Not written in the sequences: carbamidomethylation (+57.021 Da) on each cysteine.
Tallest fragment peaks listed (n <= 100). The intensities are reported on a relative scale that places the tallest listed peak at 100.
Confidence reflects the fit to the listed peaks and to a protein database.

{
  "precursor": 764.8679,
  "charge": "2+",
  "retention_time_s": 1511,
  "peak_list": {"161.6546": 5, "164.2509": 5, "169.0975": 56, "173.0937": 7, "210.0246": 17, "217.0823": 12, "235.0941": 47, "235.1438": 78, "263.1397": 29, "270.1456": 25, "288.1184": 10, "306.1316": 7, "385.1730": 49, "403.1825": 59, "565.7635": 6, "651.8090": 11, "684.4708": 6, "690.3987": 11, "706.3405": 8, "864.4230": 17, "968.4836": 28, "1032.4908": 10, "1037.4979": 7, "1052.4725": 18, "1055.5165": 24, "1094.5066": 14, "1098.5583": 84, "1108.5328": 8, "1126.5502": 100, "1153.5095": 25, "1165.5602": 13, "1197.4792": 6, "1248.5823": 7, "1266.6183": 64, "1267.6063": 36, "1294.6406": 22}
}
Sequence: YVLTGRYDSAPATD
Est. probability: 0.99
Close rivals: -
Elemental formula: C67H101N17O24
Mass error: +0.5 ppm
Explained intensity: 83%
Observed mass: 1527.721 Da
Order not shown by the fragments: Y1-V2, G5-R6, Y7-D8, T13-D14
Peak annotations:
ion	m/z
b10	1126.5502
a10	1098.5583
a2	235.1438
y12	1266.6183
y4	403.1825
int(AP)	169.0975
y4-H2O	385.1730
y2	235.0941
b2	263.1397
b8	968.4836
y11	1153.5095
int(PAT)	270.1456
b9	1055.5165
b12	1294.6406
y10	1052.4725
y2-H2O	217.0823
b6	690.3987
y3-H2O	288.1184
b10-H2O	1108.5328
int(AT)	173.0937
b9-H2O	1037.4979
y12-H2O	1248.5823
y3	306.1316

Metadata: The sample: organism: Plasmodium falciparum. Proteolytic enzyme: trypsin. The method of fragmentation was HCD.